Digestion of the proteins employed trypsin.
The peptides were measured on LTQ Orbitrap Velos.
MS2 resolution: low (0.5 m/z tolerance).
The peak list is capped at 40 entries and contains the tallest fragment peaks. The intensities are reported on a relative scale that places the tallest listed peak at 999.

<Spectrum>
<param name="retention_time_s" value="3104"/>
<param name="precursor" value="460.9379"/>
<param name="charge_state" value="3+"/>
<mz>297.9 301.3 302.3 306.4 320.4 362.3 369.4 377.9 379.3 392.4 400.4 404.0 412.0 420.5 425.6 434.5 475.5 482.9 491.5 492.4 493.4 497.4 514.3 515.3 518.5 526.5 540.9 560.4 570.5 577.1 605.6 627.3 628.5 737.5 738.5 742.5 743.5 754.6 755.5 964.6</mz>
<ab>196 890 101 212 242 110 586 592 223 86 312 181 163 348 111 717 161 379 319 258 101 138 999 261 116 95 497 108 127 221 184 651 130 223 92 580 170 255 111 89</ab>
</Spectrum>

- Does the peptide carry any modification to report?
  No, none.

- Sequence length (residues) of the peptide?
  It has 12 residues.

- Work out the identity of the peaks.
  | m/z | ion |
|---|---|
| 301.3 | y3 +PGK |
| 400.4 | y4 +V |
| 514.3 | y5 +N |
| 742.5 | y7 +DI |
| 570.5 | y10++ +HLF |
| 379.3 | b3 +KIH |
| 320.4 | b5++ +LF |
| 754.6 | b6 +D |
| 377.9 | b6++ |
| 434.5 | b7++ +I |
| 491.5 | b8++ +N |
| 540.9 | b9++ +V |
| 497.4 | y5-NH3 |
| 475.5 | b4-NH3 |
| 964.6 | b8-NH3 |
| 627.3 | y11++ or y6 |
| 515.3 | y5 iso1 |
| 743.5 | y7 iso1 |
| 755.5 | b6 iso1 |

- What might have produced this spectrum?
  1. KIHLFDINVPGK, probability 0.99

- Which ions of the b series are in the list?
  b3, b5, b6, b7, b8 and b9.

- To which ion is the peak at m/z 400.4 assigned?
  The identity of the m/z 400.4 peak is y4: the last 4 residues (VPGK), charge 1+.

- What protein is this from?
  omega-amidase (NIT2, A0A8V0XVD3), residues 125 to 136.